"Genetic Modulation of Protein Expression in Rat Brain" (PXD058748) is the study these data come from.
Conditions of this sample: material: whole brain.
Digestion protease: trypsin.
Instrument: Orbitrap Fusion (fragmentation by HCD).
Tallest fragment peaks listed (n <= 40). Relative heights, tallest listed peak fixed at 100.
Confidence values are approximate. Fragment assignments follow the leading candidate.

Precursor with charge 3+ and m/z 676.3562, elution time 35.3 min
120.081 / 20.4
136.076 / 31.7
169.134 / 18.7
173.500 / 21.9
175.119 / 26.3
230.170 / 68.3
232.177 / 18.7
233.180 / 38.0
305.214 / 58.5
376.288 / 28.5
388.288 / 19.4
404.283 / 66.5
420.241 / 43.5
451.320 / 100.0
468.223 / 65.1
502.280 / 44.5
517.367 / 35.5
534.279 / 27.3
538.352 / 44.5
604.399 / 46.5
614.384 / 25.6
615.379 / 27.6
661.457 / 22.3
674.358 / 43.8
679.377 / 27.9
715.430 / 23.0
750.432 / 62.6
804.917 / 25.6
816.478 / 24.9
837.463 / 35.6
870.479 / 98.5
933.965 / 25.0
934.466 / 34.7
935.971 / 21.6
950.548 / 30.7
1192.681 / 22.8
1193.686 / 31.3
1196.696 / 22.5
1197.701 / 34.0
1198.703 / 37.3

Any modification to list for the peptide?
Yes, the peptide is modified: a TMTpro tag on the N-terminus and a TMTpro tag on K11.

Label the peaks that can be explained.
451.320 is y1 +K[+304.2071]; 614.384 is y2 +Y; 715.430 is y3 +T; 420.241 is b1 +[+304.2071]-D; 468.223 is b5²⁺; 136.076 is imm. Y; 305.214 is tag ion

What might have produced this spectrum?
[+304.2071]-DDREDITYTYK[+304.2071] 0.98

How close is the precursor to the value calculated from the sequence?
Referenced to the computed m/z of 676.3574, the error is -1.8 ppm.

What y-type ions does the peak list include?
y1, y2 and y3.

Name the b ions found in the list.
b1 and b5.

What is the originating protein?
Protein-glutamine gamma-glutamyltransferase 2 (Tgm2, Q9WVJ6), residues 434 to 444.